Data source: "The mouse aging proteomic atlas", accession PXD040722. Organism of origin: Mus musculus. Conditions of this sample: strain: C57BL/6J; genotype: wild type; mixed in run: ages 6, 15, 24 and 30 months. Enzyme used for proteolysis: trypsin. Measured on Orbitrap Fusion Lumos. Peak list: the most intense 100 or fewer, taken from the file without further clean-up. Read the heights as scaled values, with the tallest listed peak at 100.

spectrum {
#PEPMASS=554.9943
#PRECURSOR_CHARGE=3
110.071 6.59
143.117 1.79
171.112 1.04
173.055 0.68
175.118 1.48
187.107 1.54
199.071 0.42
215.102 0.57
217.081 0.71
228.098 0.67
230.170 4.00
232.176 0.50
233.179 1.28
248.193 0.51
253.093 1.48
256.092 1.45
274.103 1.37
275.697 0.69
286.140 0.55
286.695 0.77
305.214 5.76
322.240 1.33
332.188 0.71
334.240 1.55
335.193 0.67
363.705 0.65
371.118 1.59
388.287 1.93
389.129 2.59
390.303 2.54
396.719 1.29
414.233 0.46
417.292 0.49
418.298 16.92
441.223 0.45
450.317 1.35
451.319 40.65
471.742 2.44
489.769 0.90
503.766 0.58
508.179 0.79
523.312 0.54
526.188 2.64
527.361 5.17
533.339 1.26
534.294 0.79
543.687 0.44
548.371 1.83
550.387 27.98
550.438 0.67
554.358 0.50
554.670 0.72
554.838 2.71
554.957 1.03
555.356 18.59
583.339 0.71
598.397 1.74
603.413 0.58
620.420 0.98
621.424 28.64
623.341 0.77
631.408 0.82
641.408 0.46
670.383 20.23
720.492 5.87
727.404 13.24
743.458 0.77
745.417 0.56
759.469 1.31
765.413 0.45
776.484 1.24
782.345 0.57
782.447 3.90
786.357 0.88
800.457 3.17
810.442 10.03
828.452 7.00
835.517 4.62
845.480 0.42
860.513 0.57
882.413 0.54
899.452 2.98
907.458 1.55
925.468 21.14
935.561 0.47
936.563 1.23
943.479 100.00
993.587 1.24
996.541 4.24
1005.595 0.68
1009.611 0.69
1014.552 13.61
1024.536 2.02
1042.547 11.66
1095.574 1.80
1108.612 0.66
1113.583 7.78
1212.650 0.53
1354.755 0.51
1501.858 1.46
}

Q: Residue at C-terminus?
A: Lysine [K].

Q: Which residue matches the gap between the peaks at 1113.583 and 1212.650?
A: Between the peaks lies a gap of 99.067, matching valine (V), for which the residue mass is 99.068.

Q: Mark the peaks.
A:
mz,ion
451.319,y1
550.387,y2
275.697,y2^2+
621.424,y3
720.492,y4
835.517,y5
936.563,y6
993.587,y7
1108.612,y8
623.341,y9^2+
418.298,b1
670.383,b3
727.404,b4
828.452,b5
943.479,b6
1042.547,b7
1113.583,b8
1212.650,b9
603.413,y3-H2O
810.442,b5-H2O
925.468,b6-H2O
1024.536,b7-H2O
1095.574,b8-H2O
390.303,a1
527.361,a2
800.457,a5
1014.552,a7
143.117,VA-CO internal
171.112,VA internal
173.055,DG internal
187.107,DV-CO internal
199.071,TD-H2O internal
215.102,DV internal
217.081,TD internal
253.093,HD internal
256.092,DGT-H2O internal
274.103,DGT internal
286.140,DVA internal
389.129,DGTD internal
110.071,imm. H
305.214,cleaved tag

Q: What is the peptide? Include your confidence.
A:
#1 (tmtpro)-LHDGTDVAVK(tmtpro) - 99%

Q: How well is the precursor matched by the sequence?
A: Taking 554.9939 as the calculated m/z, the error equals +0.8 ppm.

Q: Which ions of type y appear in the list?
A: y1, y2, y3, y4, y5, y6, y7, y8 and y9.

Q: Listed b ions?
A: b1, b3, b4, b5, b6, b7, b8 and b9.